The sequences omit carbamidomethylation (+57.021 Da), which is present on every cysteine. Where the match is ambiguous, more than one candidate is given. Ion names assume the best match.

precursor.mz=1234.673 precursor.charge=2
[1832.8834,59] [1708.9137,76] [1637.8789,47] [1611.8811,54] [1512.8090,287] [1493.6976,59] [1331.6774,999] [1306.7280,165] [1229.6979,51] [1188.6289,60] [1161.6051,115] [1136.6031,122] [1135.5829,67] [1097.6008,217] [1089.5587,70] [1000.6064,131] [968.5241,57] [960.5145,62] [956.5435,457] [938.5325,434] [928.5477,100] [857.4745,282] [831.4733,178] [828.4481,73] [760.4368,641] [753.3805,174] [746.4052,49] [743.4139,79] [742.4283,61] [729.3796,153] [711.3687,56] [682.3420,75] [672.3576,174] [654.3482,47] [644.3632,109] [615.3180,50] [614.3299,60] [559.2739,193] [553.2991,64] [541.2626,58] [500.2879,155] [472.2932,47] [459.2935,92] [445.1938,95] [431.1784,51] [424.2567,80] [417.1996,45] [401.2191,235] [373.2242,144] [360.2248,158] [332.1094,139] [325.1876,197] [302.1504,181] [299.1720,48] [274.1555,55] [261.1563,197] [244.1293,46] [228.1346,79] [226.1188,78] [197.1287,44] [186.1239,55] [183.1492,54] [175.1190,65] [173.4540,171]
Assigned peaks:
- 261.1563: y2+
- 360.2248: y3+
- 459.2935: y4+
- 760.4368: y7+
- 831.4733: y8+
- 960.5145: y9+
- 1089.5587: y10+
- 1188.6289: y11+
- 1512.8090: y14+
- 1611.8811: y15+
- 559.2739: b5+
- 672.3576: b6+
- 729.3796: b7+
- 857.4745: b8+
- 956.5435: b9+
- 1637.8789: b15+
- 1708.9137: b16+
- 244.1293: y2-NH3+
- 743.4139: y7-NH3+
- 541.2626: b5-H2O+
- 654.3482: b6-H2O+
- 711.3687: b7-H2O+
- 938.5325: b9-H2O+
- 746.4052: b14-NH3++
- 644.3632: a6+
- 928.5477: a9+
- 186.1239: int GK
- 197.1287: int VP
- 226.1188: int APG
- 228.1346: int VQ
- 302.1504: int PGF
- 325.1876: int PVQ
- 332.1094: int SED
- 401.2191: int PGFV
- 424.2567: int VPVQ
- 431.1784: int VSED
- 445.1938: int SEDI
- 500.2879: int PGFVV
- 553.2991: int PVQVE
- 614.3299: int PGFVVN
- 682.3420: int PVQVEE
Proposed sequence: KVSEDIGKVPVQVEEAPGFVVNK
Chance of being right: 0.99
Formula: C111H182N28O35
Calculated mass: 2467.3322 Da
Backbone bonds with an ion: 13 of 22
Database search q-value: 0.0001
Source protein: 3-hydroxyacyl-CoA dehydrogenase, NAD binding domain protein (hbd, D5RAC0)
Protein positions: 164-186
Order not shown by the fragments: K1-D5, P10-Q12, P17-F19, N22-K23

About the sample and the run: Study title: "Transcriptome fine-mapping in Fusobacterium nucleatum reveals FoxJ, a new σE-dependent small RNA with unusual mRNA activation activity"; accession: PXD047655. The origin of the sample is Fusobacterium nucleatum subsp. nucleatum ATCC 23726. The study maps transcript 5' and 3' ends in Fusobacterium nucleatum and characterises FoxJ, a sigma E-dependent small RNA. Proteomics compared cells overexpressing FoxJ from a plasmid with empty-plasmid controls, by analysis of an excised SDS gel band and by label-free total proteome analysis. Sample details: strain: ATCC 23726; material: cells; genome: NZ_CP028109.1. Digested with trypsin. Data were collected with HCD fragmentation on Orbitrap Fusion.